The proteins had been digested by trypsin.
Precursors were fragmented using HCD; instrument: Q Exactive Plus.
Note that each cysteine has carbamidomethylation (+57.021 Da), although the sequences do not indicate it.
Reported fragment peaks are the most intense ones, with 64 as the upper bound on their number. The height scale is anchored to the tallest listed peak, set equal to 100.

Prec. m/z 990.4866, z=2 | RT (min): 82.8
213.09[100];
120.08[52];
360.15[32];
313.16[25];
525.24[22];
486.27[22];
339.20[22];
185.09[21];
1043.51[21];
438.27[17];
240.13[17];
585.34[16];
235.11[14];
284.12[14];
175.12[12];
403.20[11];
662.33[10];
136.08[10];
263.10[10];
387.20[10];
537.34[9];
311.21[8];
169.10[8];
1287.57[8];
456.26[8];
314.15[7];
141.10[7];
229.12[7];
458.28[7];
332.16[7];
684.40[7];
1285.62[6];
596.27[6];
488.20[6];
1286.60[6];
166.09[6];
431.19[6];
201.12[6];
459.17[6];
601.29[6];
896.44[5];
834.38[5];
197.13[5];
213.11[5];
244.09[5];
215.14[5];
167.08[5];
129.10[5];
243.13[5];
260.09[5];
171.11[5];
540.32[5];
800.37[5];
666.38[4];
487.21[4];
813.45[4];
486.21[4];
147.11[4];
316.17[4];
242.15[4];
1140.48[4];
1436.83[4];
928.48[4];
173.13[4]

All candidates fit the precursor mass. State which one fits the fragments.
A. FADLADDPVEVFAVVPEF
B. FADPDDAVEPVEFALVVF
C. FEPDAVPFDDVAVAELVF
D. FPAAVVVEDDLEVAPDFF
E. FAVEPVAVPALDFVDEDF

Best fit: D

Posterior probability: 99%
Assignments:
- y1, 166.09
- y2, 313.16
- y4, 525.24
- y5, 596.27
- b3, 316.17
- b4, 387.20
- b5, 486.27
- b6, 585.34
- b7, 684.40
- b8, 813.45
- b9, 928.48
- b10, 1043.51
- b12, 1285.62
- a5, 458.28
- PAA internal, 240.13
- AAV internal, 242.15
- APD internal, 284.12
- PAAV internal, 339.20
- PDF internal, 360.15
- APDF internal, 431.19
- PAAVV internal, 438.27
- VEDD internal, 459.17
- PAAVVV internal, 537.34
- Imm-F, 120.08